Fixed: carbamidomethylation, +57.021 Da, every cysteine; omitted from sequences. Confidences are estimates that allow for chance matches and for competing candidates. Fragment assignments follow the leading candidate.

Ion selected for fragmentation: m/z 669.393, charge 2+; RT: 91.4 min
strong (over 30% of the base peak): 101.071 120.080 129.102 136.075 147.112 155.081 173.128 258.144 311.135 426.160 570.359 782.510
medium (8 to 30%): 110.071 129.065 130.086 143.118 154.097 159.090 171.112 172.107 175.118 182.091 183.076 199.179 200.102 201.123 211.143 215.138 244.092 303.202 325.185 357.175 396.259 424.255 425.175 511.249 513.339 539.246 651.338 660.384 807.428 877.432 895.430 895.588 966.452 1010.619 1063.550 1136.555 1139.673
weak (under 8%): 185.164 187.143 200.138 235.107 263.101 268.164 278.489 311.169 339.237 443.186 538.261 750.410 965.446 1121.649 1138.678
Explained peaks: 101.071 = a1 | 129.102 = y1-H2O | 130.086 = y1-NH3 | 143.118 = int LG-CO | 147.112 = y1 | 155.081 = int GP | 171.112 = int LG | 172.107 = a2 | 182.091 = b2-H2O | 183.076 = b2-NH3 | 200.102 = b2 | 211.143 = int PL | 244.092 = int QD | 268.164 = int GPL | 303.202 = y3 | 311.135 = b3-NH3 | 325.185 = int GPLG | 357.175 = int QDI | 425.175 = b4-H2O | 426.160 = b4-NH3 | 443.186 = b4 | 513.339 = y5 | 538.261 = b5-H2O | 539.246 = b5-NH3 | 570.359 = y6 | 651.338 = b6-H2O | 660.384 = precursor-H2O(2+) | 750.410 = b7-H2O | 782.510 = y8 | 807.428 = b8-H2O | 895.588 = y9 | 1010.619 = y10 | 1121.649 = y11-NH3 | 1138.678 = y11 | 1139.673 = y11 M+1
Top hit: QAQDILVGPLGVK (confidence 99%)
PTMs: none
Molecular formula: C60H104N16O18
Share of listed intensity explained: 61%
Bond coverage: 8 of 12
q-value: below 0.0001
Precursor neutral mass: 1336.771 Da
Stretches of unproven order: Q1-A2, L6-V7, P9-L10, G11-V12

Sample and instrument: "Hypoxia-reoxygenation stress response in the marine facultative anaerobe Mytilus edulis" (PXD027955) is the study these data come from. The sample is from Mytilus edulis. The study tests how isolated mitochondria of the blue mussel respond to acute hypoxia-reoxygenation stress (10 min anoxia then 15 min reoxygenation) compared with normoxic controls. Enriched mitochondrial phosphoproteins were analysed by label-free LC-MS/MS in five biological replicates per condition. Recorded for this sample: material: digestive gland mitochondria; extract: phosphoprotein enrichment; treatment: normoxic control. Digest: trypsin. For these measurements the instrument was Q Exactive.